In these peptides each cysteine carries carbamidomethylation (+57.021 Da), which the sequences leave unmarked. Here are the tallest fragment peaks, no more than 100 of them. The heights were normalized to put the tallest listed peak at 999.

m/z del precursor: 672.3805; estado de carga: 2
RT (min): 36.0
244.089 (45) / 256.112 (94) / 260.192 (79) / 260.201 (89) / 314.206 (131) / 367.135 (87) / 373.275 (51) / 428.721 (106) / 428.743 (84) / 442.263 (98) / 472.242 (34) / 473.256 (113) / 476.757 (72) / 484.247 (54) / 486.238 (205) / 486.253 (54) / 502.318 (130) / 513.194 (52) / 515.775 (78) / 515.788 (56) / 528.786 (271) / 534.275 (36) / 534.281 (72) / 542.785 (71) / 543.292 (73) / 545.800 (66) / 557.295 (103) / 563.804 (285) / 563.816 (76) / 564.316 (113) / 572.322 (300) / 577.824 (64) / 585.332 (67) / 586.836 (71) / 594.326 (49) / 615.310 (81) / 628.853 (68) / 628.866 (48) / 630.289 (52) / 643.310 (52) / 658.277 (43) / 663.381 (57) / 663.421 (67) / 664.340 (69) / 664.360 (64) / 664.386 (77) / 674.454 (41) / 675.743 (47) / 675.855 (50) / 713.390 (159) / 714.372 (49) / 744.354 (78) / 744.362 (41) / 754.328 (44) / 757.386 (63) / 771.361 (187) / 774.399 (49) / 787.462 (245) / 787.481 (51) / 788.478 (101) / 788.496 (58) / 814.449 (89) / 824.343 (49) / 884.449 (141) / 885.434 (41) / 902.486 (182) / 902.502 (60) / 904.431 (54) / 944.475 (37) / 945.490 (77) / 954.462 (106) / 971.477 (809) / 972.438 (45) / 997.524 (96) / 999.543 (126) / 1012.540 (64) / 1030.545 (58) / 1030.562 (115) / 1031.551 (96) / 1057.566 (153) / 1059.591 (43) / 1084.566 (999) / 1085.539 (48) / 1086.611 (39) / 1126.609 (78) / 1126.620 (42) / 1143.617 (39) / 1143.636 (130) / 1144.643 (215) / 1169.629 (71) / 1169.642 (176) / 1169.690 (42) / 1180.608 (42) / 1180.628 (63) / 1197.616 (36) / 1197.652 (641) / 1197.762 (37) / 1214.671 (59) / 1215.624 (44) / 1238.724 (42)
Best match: SILQDREEILK
P(correct): 0.99
Calculated monoisotopic mass: 1342.7456 Da; Backbone bonds with an ion: 10 of 10; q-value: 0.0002; Species: Candidatus Lokiarchaeum; Observed mass: 1342.746 Da; Order taken from the database: none
Ion assignments: int(QD) = 244.089; y2 = 260.201; b3 = 314.206; y3 = 373.275; b4 = 442.263; b8^2 = 486.238; y4 = 502.318; y8^2 = 515.775; b9-NH3^2 = 534.275; b9^2 = 542.785; b9^2+i = 543.292; b5 = 557.295; y9-NH3^2 = 563.804; y9^2 = 572.322; y10^2 = 628.866; precursor-H2O^2 = 663.381; b6 = 713.390; y6 = 787.462; y7 = 902.486; b8-NH3 = 954.462; b8 = 971.477; y8-H2O = 1012.540; y8 = 1030.545; b9 = 1084.566; y9-NH3 = 1126.609; y9 = 1143.636; a10 = 1169.642; b10-NH3 = 1180.628; b10 = 1197.652; y10-H2O = 1238.724

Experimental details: The analysed material came from Candidatus Lokiarchaeum ossiferum. Recorded for this sample: material: formaldehyde-crosslinked cell lysate; treatment: IgG beads (control); extract: immunoprecipitation, on-bead digest. Peptides were generated by digestion with trypsin. Spectra were acquired on timsTOF HT.